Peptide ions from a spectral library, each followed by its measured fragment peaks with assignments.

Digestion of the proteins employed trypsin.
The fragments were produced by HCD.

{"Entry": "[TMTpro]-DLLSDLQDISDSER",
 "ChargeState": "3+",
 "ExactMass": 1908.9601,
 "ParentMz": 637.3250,
 "MZ": [101.07, 120.08, 155.08, 175.12, 178.26, 212.10, 226.08, 230.17, 239.09, 244.09, 299.06, 305.21, 319.19, 321.21, 323.22, 323.71, 357.17, 367.22, 374.23, 388.29, 390.30, 391.19, 392.24, 415.03, 418.30, 420.24, 442.98, 451.32, 453.88, 460.95, 466.21, 492.57, 494.52, 500.37, 505.33, 506.22, 508.34, 526.35, 533.32, 538.35, 544.37, 548.37, 564.40, 579.23, 580.32, 588.31, 593.25, 618.41, 619.37, 646.41, 699.86, 706.33, 733.43, 821.36, 847.46, 848.46, 913.51, 931.41, 932.39, 949.41, 961.55, 1204.63, 1295.52, 1393.17],
 "intensity": [8, 14, 5, 15, 9, 6, 5, 19, 5, 10, 10, 21, 70, 6, 9, 10, 6, 5, 5, 10, 5, 23, 6, 12, 6, 14, 5, 71, 5, 7, 7, 5, 5, 7, 6, 12, 5, 19, 50, 6, 7, 12, 5, 5, 5, 17, 48, 7, 19, 32, 5, 36, 13, 63, 5, 100, 6, 6, 16, 19, 15, 11, 5, 5],
 "ion": ["immonium Q", "", "", "y1", "", "", "", "", "", "internal QD", "", "cleaved tag", "", "", "", "", "internal DLQ", "", "", "", "", "y3", "a1", "", "", "b1", "", "", "", "", "y8-H2O^2+", "", "", "", "a2", "y4", "", "", "b2", "", "", "", "", "", "", "", "y5", "a3", "", "b3", "", "y6", "b4", "y7", "", "b5", "", "y8-H2O", "y8-NH3", "y8", "b6", "b8", "", ""]}
ID confidence: near certain, 99%

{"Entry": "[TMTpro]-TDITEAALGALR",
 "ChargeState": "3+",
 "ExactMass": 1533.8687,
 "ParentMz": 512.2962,
 "MZ": [102.05, 167.08, 175.12, 185.09, 185.13, 200.12, 201.12, 213.09, 230.17, 231.10, 242.15, 265.17, 271.17, 276.15, 288.20, 293.18, 302.13, 305.21, 312.15, 321.21, 323.22, 333.21, 344.70, 359.21, 359.24, 368.21, 385.76, 399.23, 406.26, 409.73, 414.72, 416.26, 423.73, 432.73, 451.32, 452.28, 468.25, 476.83, 479.93, 485.94, 521.29, 529.34, 565.36, 600.38, 606.37, 610.36, 634.37, 671.42, 691.39, 693.42, 694.42, 717.41, 731.45, 735.42, 782.45, 795.47, 800.46, 822.46, 823.47, 846.45, 864.46, 901.50, 935.49, 1006.53],
 "intensity": [28, 4, 17, 4, 4, 4, 9, 16, 4, 9, 5, 4, 5, 4, 4, 9, 4, 7, 5, 11, 6, 4, 4, 56, 11, 16, 5, 6, 4, 5, 5, 100, 56, 10, 16, 23, 9, 4, 12, 6, 88, 59, 18, 58, 5, 4, 65, 50, 4, 7, 16, 56, 5, 32, 6, 5, 27, 9, 30, 4, 29, 8, 13, 14],
 "ion": ["immonium E", "", "y1", "", "internal AL", "y4-NH3^2+", "", "internal TE-H2O", "", "internal TE", "internal ALG", "y5^2+", "y2-NH3", "", "y2", "", "internal TEA", "cleaved tag", "", "", "", "", "", "", "y3", "", "", "y4-NH3", "b1", "", "", "y4", "", "", "", "", "", "", "", "", "b2", "y5", "", "y6", "a3", "", "b3", "y7", "", "", "", "b4-H2O", "", "b4", "y8-H2O", "", "y8", "", "", "b5-H2O", "b5", "y9", "b6", "b7"]}
ID confidence: near certain, 99%